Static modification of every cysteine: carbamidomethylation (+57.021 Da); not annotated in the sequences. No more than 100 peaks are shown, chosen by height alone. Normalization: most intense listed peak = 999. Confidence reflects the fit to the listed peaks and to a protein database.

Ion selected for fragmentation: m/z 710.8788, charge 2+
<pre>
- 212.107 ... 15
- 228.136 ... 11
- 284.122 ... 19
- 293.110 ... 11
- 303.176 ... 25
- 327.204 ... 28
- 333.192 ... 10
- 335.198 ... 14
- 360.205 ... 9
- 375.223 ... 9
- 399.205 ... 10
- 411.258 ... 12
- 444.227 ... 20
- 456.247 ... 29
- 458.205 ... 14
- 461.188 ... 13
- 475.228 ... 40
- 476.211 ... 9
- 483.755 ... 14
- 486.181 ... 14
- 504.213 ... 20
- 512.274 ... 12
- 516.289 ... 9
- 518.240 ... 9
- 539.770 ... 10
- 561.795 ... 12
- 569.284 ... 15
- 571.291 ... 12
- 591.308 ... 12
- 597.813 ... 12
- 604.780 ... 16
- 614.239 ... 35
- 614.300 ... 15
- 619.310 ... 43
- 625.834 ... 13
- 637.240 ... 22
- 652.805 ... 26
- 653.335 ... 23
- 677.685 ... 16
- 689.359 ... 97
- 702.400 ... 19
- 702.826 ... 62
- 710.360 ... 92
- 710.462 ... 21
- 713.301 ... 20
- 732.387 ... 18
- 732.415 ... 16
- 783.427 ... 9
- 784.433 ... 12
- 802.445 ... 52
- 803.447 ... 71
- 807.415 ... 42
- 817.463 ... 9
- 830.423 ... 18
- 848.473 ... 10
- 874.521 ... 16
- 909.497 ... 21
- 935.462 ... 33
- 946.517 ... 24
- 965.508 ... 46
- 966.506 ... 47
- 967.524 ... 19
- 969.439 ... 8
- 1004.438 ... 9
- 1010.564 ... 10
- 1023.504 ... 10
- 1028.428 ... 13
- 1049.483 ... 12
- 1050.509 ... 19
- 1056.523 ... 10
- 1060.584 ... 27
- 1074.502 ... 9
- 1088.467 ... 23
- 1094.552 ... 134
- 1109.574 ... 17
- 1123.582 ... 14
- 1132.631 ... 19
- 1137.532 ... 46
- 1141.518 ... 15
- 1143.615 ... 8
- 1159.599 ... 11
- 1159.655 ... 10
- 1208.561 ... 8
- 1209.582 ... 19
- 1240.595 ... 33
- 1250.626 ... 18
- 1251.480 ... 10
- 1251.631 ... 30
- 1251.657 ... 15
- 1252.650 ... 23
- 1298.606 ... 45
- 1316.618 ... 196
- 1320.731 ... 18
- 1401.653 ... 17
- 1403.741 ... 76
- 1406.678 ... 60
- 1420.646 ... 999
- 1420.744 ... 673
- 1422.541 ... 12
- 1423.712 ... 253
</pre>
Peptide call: AVGVEYIK(+86.04)DGQR 40%; alternatively other 60%
Fragment assignments: b3 at 228.136, y2 at 303.176, b4 at 327.204, y3 at 360.205, b5 at 456.247, y4-NH3 at 458.205, y4 at 475.228, b6 at 619.310, y5 at 689.359, b7 at 732.387, y6-H2O at 784.433, y6 at 802.445, b8 at 946.517, y7 at 965.508, y7 isotope at 966.506, y8 at 1094.552, y10 at 1250.626, prec at 1420.744

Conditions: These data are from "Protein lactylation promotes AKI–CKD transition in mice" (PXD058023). Source species: Mus musculus. Conditions of this sample: material: kidney. Digestion was done with trypsin. Instrument used: timsTOF Pro. Fragment m/z values are singly charged equivalents where a charge could be assigned, and as recorded otherwise.